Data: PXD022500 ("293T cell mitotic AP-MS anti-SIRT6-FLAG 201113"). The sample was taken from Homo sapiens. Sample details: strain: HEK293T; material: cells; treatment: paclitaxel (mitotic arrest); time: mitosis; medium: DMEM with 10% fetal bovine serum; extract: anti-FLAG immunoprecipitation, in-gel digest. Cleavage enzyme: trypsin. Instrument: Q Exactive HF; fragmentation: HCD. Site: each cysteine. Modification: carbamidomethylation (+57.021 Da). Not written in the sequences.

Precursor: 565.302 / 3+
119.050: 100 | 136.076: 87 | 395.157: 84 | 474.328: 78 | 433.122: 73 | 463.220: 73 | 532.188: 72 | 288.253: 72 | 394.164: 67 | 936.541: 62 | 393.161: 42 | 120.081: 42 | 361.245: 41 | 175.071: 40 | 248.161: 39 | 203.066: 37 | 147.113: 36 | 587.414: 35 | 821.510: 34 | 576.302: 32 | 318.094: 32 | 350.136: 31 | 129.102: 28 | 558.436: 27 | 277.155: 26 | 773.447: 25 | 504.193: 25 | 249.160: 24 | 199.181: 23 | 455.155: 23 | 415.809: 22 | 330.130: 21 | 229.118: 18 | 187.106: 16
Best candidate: DSDDVLIDAYLLLTK (99%)
Calculated monoisotopic mass: 1692.8822 Da
Order not shown by the fragments: D1-S2, A9-Y10
Peak identities: 147.113 is y1+, 248.161 is y2+, 361.245 is y3+, 474.328 is y4+, 587.414 is y5+, 821.510 is y7+, 936.541 is y8+, 203.066 is b2+, 318.094 is b3+, 433.122 is b4+, 532.188 is b5+, 129.102 is y1-H2O+, 175.071 is a2+, 504.193 is a5+, 229.118 is internal-ID, 249.160 is internal-YL-CO, 277.155 is internal-YL, 330.130 is internal-DDV, 350.136 is internal-DAY, 463.220 is internal-IDAY, 136.076 is imm. Y